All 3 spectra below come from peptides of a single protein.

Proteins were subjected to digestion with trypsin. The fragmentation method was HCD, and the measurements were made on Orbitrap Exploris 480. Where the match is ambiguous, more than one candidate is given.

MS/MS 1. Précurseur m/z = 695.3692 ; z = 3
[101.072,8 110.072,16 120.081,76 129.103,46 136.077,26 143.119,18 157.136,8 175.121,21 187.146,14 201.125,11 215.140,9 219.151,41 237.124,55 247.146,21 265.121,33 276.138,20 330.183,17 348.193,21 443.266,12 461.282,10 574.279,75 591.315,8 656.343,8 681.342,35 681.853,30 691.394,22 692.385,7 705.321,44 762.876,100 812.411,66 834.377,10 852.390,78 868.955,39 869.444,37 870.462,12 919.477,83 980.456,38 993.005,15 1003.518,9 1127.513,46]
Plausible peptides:
* VFTLVYGMNRPDQIFQR - 99%
Identified fragments: imm(Q) at 101.072; imm(F) at 120.081; imm(Y) at 136.077; y1 at 175.121; internal TL-CO at 187.146; internal TL at 215.140; a2 at 219.151; b2 at 247.146; internal FQ at 276.138; b3-H2O at 330.183; b3 at 348.193; b4-H2O at 443.266; b4 at 461.282; b10 2+ at 591.315; y11 2+ at 681.342; y5 at 691.394; y12 2+ at 762.876; y13 2+ at 812.411; y14 2+ at 868.955; y15 2+ at 919.477; y16 2+ at 993.005
Another precursor seems to contribute: TYFQFMPNMGR (2+), giving b2 at 265.121; y5 at 574.279; y6 at 705.321; y7 at 852.390; y8 at 980.456; y9 at 1127.513

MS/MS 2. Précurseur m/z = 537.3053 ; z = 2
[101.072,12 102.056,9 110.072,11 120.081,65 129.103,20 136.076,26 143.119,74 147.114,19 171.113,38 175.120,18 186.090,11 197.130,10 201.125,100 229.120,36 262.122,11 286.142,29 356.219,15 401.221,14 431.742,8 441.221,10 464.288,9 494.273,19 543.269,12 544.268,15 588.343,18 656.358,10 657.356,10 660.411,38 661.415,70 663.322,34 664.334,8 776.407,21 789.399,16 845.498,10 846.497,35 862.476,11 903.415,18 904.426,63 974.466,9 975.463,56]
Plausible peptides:
* DLGQPVGFIK - 99%
Identified fragments: imm(Q) at 101.072; imm(F) at 120.081; y1-H2O at 129.103; y1 at 147.114; a2 at 201.125; b2 at 229.120; b3 at 286.142; internal PVGF at 401.221; y4 at 464.288; y6 at 660.411; y8 at 845.498

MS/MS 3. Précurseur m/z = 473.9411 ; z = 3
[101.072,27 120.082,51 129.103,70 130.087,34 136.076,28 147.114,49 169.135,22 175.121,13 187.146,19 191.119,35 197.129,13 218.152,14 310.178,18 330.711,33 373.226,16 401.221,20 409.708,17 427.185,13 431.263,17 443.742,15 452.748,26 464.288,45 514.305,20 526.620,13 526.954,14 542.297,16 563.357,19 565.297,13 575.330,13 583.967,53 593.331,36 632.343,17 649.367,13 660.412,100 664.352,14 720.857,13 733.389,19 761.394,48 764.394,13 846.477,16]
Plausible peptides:
* AFKDLGQPVGFIK - 99%
Identified fragments: imm(Q) at 101.072; imm(F) at 120.082; y1-H2O at 129.103; y1-NH3 at 130.087; y1 at 147.114; a2 at 191.119; y6 2+ at 330.711; internal PVGF at 401.221; y4 at 464.288; internal PVGFI at 514.305; y5 at 563.357; b5 at 575.330; b6 at 632.343; y6 at 660.412

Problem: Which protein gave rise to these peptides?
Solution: DUF1134 domain-containing protein (C3Y92_00190, A0A4P6HHC2, Solidesulfovibrio carbinolicus).

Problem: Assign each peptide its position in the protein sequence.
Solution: AFKDLGQPVGFIK (195-207), DLGQPVGFIK (198-207), VFTLVYGMNRPDQIFQR (254-270).

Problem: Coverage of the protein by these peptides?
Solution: 30 of 325 residues, which is 9%.